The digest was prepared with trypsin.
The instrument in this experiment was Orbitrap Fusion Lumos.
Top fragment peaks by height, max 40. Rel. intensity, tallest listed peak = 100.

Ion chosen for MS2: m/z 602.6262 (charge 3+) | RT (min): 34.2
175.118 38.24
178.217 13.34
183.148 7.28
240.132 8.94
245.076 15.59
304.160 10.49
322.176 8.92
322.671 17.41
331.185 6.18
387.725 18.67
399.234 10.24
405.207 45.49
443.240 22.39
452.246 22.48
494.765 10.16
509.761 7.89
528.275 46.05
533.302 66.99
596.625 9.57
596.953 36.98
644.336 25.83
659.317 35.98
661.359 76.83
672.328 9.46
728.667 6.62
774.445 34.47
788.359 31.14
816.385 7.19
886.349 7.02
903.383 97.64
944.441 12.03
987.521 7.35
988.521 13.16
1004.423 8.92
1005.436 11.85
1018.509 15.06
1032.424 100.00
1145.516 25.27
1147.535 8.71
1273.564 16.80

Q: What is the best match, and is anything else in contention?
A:
  RIEEMEDELQKTER [0.99]

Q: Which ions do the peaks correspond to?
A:
m/z 175.118: y1
m/z 245.076: internal ED
m/z 304.160: y2
m/z 322.176: y5-H2O++
m/z 322.671: y5-NH3++
m/z 331.185: y5++
m/z 387.725: y6++
m/z 399.234: b3
m/z 405.207: y3
m/z 443.240: y7-H2O++
m/z 452.246: y7++
m/z 509.761: y8++
m/z 528.275: b4
m/z 533.302: y4
m/z 596.625: prec-H2O+++
m/z 596.953: prec-NH3+++
m/z 644.336: y5-NH3
m/z 659.317: b5
m/z 661.359: y5
m/z 774.445: y6
m/z 788.359: b6
m/z 816.385: b13++
m/z 886.349: b7-NH3
m/z 903.383: b7
m/z 1018.509: y8
m/z 1032.424: b8
m/z 1145.516: b9
m/z 1273.564: b10

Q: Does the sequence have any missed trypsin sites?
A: It contains 2, located after R1 and K11.

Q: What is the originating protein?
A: Transport and Golgi organization protein 1 homolog (MIA3, Q5JRA6), residues 1572 to 1585.

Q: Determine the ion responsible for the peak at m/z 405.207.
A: The ion y3 accounts for m/z 405.207: the last 3 residues (TER), charge 1+.